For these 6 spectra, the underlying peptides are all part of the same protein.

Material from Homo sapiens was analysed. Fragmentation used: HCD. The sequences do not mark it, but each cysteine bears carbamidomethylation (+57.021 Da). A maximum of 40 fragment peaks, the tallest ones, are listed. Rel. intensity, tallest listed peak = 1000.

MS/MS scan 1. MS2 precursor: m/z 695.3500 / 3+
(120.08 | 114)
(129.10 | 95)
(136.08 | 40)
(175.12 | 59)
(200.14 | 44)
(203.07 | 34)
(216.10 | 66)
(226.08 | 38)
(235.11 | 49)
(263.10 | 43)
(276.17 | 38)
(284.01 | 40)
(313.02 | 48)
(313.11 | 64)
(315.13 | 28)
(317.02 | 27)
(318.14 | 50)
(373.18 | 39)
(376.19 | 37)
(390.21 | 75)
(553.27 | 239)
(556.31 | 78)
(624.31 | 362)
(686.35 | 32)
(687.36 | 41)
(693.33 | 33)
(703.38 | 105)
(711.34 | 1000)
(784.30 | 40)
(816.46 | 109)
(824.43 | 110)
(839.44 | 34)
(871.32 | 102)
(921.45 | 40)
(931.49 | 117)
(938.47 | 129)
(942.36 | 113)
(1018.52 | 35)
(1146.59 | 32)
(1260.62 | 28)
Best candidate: KLAQDFLDSQNLSAYNTR
Confidence: secure
Labelled peaks:
(120.08 | 114) (immonium F)
(129.10 | 95) (n/a)
(136.08 | 40) (immonium Y)
(175.12 | 59) (y(1))
(200.14 | 44) (n/a)
(203.07 | 34) (DS internal)
(216.10 | 66) (SQ internal)
(226.08 | 38) (n/a)
(235.11 | 49) (AY internal)
(263.10 | 43) (DF internal)
(276.17 | 38) (y(2))
(284.01 | 40) (n/a)
(313.02 | 48) (n/a)
(313.11 | 64) (n/a)
(315.13 | 28) (AQD internal)
(317.02 | 27) (n/a)
(318.14 | 50) (n/a)
(373.18 | 39) (y(3)-NH3)
(376.19 | 37) (DFL internal)
(390.21 | 75) (y(3))
(553.27 | 239) (y(4))
(556.31 | 78) (b(5))
(624.31 | 362) (y(5))
(686.35 | 32) (b(6)-NH3)
(687.36 | 41) (b(12) 2+)
(693.33 | 33) (y(6)-H2O)
(703.38 | 105) (b(6))
(711.34 | 1000) (y(6))
(784.30 | 40) (n/a)
(816.46 | 109) (b(7))
(824.43 | 110) (y(7))
(839.44 | 34) (n/a)
(871.32 | 102) (n/a)
(921.45 | 40) (n/a)
(931.49 | 117) (b(8))
(938.47 | 129) (y(8))
(942.36 | 113) (n/a)
(1018.52 | 35) (b(9))
(1146.59 | 32) (b(10))
(1260.62 | 28) (b(11))

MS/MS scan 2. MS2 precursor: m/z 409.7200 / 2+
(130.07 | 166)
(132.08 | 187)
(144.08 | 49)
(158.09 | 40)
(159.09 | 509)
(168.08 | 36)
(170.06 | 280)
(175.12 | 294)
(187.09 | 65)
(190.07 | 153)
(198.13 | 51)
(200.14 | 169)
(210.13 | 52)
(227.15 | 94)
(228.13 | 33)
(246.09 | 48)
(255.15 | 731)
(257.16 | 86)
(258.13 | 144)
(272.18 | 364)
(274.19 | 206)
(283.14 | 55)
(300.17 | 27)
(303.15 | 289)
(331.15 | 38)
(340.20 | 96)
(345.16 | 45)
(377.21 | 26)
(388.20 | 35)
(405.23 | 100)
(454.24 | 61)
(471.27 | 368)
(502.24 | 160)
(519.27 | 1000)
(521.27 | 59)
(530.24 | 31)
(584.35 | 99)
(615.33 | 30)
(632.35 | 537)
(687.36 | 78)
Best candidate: WLNMVR
Confidence: secure
Labelled peaks:
(130.07 | 166) (n/a)
(132.08 | 187) (n/a)
(144.08 | 49) (n/a)
(158.09 | 40) (y(1)-NH3)
(159.09 | 509) (immonium W)
(168.08 | 36) (n/a)
(170.06 | 280) (n/a)
(175.12 | 294) (y(1))
(187.09 | 65) (n/a)
(190.07 | 153) (n/a)
(198.13 | 51) (n/a)
(200.14 | 169) (n/a)
(210.13 | 52) (n/a)
(227.15 | 94) (n/a)
(228.13 | 33) (LN internal)
(246.09 | 48) (NM internal)
(255.15 | 731) (n/a)
(257.16 | 86) (y(2)-NH3)
(258.13 | 144) (n/a)
(272.18 | 364) (a(2))
(274.19 | 206) (y(2))
(283.14 | 55) (n/a)
(300.17 | 27) (b(2))
(303.15 | 289) (n/a)
(331.15 | 38) (n/a)
(340.20 | 96) (n/a)
(345.16 | 45) (NMV internal)
(377.21 | 26) (n/a)
(388.20 | 35) (y(3)-NH3)
(405.23 | 100) (y(3))
(454.24 | 61) (n/a)
(471.27 | 368) (n/a)
(502.24 | 160) (y(4)-NH3)
(519.27 | 1000) (y(4))
(521.27 | 59) (n/a)
(530.24 | 31) (n/a)
(584.35 | 99) (n/a)
(615.33 | 30) (y(5)-NH3)
(632.35 | 537) (y(5))
(687.36 | 78) (n/a)

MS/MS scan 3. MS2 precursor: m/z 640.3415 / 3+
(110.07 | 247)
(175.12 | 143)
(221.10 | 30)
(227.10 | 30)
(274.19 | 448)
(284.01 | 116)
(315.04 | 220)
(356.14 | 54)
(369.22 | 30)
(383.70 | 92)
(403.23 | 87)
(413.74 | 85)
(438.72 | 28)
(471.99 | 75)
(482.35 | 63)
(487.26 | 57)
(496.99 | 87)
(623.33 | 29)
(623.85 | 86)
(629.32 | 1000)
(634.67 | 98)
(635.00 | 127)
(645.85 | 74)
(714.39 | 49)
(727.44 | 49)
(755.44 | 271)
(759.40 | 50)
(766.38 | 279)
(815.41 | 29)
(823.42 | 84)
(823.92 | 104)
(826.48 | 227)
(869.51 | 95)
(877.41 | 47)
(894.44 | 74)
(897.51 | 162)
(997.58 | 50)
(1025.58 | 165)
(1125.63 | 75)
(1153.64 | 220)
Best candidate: RVILGSEAAQQHPEEVR
Confidence: secure
Labelled peaks:
(110.07 | 247) (immonium H)
(175.12 | 143) (y(1))
(221.10 | 30) (n/a)
(227.10 | 30) (PE internal)
(274.19 | 448) (y(2))
(284.01 | 116) (n/a)
(315.04 | 220) (n/a)
(356.14 | 54) (PEE internal)
(369.22 | 30) (b(7)-H2O 2+)
(383.70 | 92) (y(6) 2+)
(403.23 | 87) (y(3))
(413.74 | 85) (b(8) 2+)
(438.72 | 28) (y(7)-H2O 2+)
(471.99 | 75) (n/a)
(482.35 | 63) (b(4))
(487.26 | 57) (n/a)
(496.99 | 87) (n/a)
(623.33 | 29) (n/a)
(623.85 | 86) (n/a)
(629.32 | 1000) (y(5))
(634.67 | 98) (precursor-NH3 3+)
(635.00 | 127) (precursor-NH3 3+ 13C)
(645.85 | 74) (b(12) 2+)
(714.39 | 49) (n/a)
(727.44 | 49) (a(7))
(755.44 | 271) (b(7))
(759.40 | 50) (n/a)
(766.38 | 279) (y(6))
(815.41 | 29) (n/a)
(823.42 | 84) (b(15) 2+)
(823.92 | 104) (b(15) 2+ 13C)
(826.48 | 227) (b(8))
(869.51 | 95) (n/a)
(877.41 | 47) (y(7)-NH3)
(894.44 | 74) (y(7))
(897.51 | 162) (b(9))
(997.58 | 50) (a(10))
(1025.58 | 165) (b(10))
(1125.63 | 75) (n/a)
(1153.64 | 220) (b(11))

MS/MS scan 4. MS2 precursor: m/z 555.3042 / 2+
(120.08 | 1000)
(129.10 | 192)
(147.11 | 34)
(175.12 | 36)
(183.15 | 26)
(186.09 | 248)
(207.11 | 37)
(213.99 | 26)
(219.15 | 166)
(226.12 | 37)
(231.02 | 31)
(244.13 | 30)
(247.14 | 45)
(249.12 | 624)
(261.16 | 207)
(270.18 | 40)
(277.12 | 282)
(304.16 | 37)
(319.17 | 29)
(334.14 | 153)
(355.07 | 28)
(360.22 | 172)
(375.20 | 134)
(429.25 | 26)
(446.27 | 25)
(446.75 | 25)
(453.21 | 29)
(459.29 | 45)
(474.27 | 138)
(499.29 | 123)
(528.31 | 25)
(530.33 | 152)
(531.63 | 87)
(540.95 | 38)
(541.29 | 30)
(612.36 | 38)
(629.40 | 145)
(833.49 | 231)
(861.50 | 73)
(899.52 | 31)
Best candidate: FEGFVAVVNK
Confidence: secure
Labelled peaks:
(120.08 | 1000) (immonium F)
(129.10 | 192) (y(1)-H2O)
(147.11 | 34) (y(1))
(175.12 | 36) (n/a)
(183.15 | 26) (n/a)
(186.09 | 248) (n/a)
(207.11 | 37) (n/a)
(213.99 | 26) (n/a)
(219.15 | 166) (FV-CO internal)
(226.12 | 37) (n/a)
(231.02 | 31) (n/a)
(244.13 | 30) (y(2)-NH3)
(247.14 | 45) (FV internal)
(249.12 | 624) (a(2))
(261.16 | 207) (y(2))
(270.18 | 40) (VAV internal)
(277.12 | 282) (b(2))
(304.16 | 37) (GFV internal)
(319.17 | 29) (n/a)
(334.14 | 153) (b(3))
(355.07 | 28) (n/a)
(360.22 | 172) (y(3))
(375.20 | 134) (GFVA internal)
(429.25 | 26) (n/a)
(446.27 | 25) (n/a)
(446.75 | 25) (n/a)
(453.21 | 29) (n/a)
(459.29 | 45) (y(4))
(474.27 | 138) (n/a)
(499.29 | 123) (n/a)
(528.31 | 25) (n/a)
(530.33 | 152) (y(5))
(531.63 | 87) (n/a)
(540.95 | 38) (n/a)
(541.29 | 30) (n/a)
(612.36 | 38) (n/a)
(629.40 | 145) (y(6))
(833.49 | 231) (y(8))
(861.50 | 73) (n/a)
(899.52 | 31) (n/a)

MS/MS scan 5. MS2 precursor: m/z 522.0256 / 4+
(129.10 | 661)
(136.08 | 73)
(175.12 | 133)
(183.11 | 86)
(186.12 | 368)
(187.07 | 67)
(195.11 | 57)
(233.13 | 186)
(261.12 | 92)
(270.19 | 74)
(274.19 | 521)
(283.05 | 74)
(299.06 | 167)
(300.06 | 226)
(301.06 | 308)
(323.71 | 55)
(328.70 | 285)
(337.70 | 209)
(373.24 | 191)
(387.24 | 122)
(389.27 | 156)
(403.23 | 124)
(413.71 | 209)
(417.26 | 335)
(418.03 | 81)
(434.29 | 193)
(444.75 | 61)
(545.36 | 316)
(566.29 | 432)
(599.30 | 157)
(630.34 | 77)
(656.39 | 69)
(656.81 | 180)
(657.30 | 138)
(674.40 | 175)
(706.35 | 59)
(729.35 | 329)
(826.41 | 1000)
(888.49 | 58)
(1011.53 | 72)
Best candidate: RLFKEVDGEGKPYYEVR
Confidence: secure
Labelled peaks:
(129.10 | 661) (n/a)
(136.08 | 73) (immonium Y)
(175.12 | 133) (y(1))
(183.11 | 86) (n/a)
(186.12 | 368) (GK internal)
(187.07 | 67) (GE internal)
(195.11 | 57) (n/a)
(233.13 | 186) (PY-CO internal)
(261.12 | 92) (PY internal)
(270.19 | 74) (b(2))
(274.19 | 521) (y(2))
(283.05 | 74) (n/a)
(299.06 | 167) (n/a)
(300.06 | 226) (n/a)
(301.06 | 308) (n/a)
(323.71 | 55) (n/a)
(328.70 | 285) (b(5)-H2O 2+)
(337.70 | 209) (b(5) 2+)
(373.24 | 191) (n/a)
(387.24 | 122) (b(6) 2+)
(389.27 | 156) (a(3))
(403.23 | 124) (y(3))
(413.71 | 209) (y(6) 2+)
(417.26 | 335) (b(3))
(418.03 | 81) (n/a)
(434.29 | 193) (n/a)
(444.75 | 61) (b(7) 2+)
(545.36 | 316) (b(4))
(566.29 | 432) (y(4))
(599.30 | 157) (y(10) 2+)
(630.34 | 77) (b(11) 2+)
(656.39 | 69) (b(5)-H2O)
(656.81 | 180) (y(11) 2+)
(657.30 | 138) (n/a)
(674.40 | 175) (b(5))
(706.35 | 59) (y(12) 2+)
(729.35 | 329) (y(5))
(826.41 | 1000) (y(6))
(888.49 | 58) (b(7))
(1011.53 | 72) (y(8))

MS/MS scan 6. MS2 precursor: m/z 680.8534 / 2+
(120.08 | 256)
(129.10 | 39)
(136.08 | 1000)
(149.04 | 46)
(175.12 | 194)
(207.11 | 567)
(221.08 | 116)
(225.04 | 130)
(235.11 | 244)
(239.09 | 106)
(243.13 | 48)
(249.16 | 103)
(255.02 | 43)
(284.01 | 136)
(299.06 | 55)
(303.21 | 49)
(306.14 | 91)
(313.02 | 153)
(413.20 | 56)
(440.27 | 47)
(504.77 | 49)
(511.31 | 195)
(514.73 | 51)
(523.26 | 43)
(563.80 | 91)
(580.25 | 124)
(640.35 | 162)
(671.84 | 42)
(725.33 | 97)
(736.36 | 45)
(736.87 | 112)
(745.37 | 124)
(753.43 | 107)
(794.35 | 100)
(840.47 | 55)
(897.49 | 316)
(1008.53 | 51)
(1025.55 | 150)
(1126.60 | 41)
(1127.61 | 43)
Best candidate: SFTQGSIEAHKR
Confidence: secure
Labelled peaks:
(120.08 | 256) (immonium F)
(129.10 | 39) (n/a)
(136.08 | 1000) (n/a)
(149.04 | 46) (n/a)
(175.12 | 194) (y(1))
(207.11 | 567) (a(2))
(221.08 | 116) (n/a)
(225.04 | 130) (n/a)
(235.11 | 244) (b(2))
(239.09 | 106) (n/a)
(243.13 | 48) (IE internal)
(249.16 | 103) (n/a)
(255.02 | 43) (n/a)
(284.01 | 136) (n/a)
(299.06 | 55) (n/a)
(303.21 | 49) (y(2))
(306.14 | 91) (n/a)
(313.02 | 153) (n/a)
(413.20 | 56) (n/a)
(440.27 | 47) (y(3))
(504.77 | 49) (y(9)-NH3 2+)
(511.31 | 195) (y(4))
(514.73 | 51) (n/a)
(523.26 | 43) (n/a)
(563.80 | 91) (y(10) 2+)
(580.25 | 124) (n/a)
(640.35 | 162) (y(5))
(671.84 | 42) (precursor-H2O 2+)
(725.33 | 97) (n/a)
(736.36 | 45) (n/a)
(736.87 | 112) (n/a)
(745.37 | 124) (n/a)
(753.43 | 107) (y(6))
(794.35 | 100) (n/a)
(840.47 | 55) (y(7))
(897.49 | 316) (y(8))
(1008.53 | 51) (y(9)-NH3)
(1025.55 | 150) (y(9))
(1126.60 | 41) (y(10))
(1127.61 | 43) (y(10) 13C)

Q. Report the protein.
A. Dipeptidyl peptidase 3 (DPP3, Q9NY33).

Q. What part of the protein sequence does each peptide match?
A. RVILGSEAAQQHPEEVR (125-141), KLAQDFLDSQNLSAYNTR (182-199), RLFKEVDGEGKPYYEVR (199-215), SFTQGSIEAHKR (284-295), FEGFVAVVNK (328-337), WLNMVR (543-548).

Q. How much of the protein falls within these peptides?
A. They cover 79 of 737 residues (11%).